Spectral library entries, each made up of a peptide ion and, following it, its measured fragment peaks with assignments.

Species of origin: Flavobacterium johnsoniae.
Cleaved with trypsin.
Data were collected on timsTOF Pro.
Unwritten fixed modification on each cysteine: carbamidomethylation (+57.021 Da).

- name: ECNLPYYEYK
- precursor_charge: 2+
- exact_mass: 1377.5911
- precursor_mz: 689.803
           m/z  интенсивность      отнесение
============================================
       272.077              3
       282.130              2
       290.081              5             b2
       295.098              5
       310.173              5             y2
       312.859              2
       313.113              1
       323.139              2
       358.118              2
       386.113             39         b3-H2O
       389.547              1
       400.686              2
       404.120             13             b3
       405.139              1
       421.206              1         y3-H2O
       424.186              3   internal PYY
       439.216              5             y3
       454.176              5
       471.205              4
       477.110              2
       489.214              5
       491.210              2
       499.194             10         b4-H2O
       504.704              2
       517.196              4
       532.693              2
       551.213              2
       553.227              9  internal PYYE
       561.686              2
       579.237              1
       602.284             11             y4
       605.293              2
       607.676              2
       626.711              1
       663.698              1
       677.276              2
       685.781              2
       691.800              3
       692.015              2
       716.290              3 internal PYYEY
       716.411              1
       717.236              2
       749.333              1
       765.347              8             y5
       776.321              1
       843.428              2
       845.395              2
       862.399            100             y6
       865.395              3
       896.408              3
       896.740              5
       941.979              2
       975.490             14             y7
      1005.428              2
      1069.433              3             b8
      1089.521             17             y8
      1094.520              3
      1105.682              2
      1243.464              2
      1249.635              3
      1317.605              2
      1362.662              4
      1379.669             26
      1556.743              3
$$$$
Confidence in the match: very strong, 99%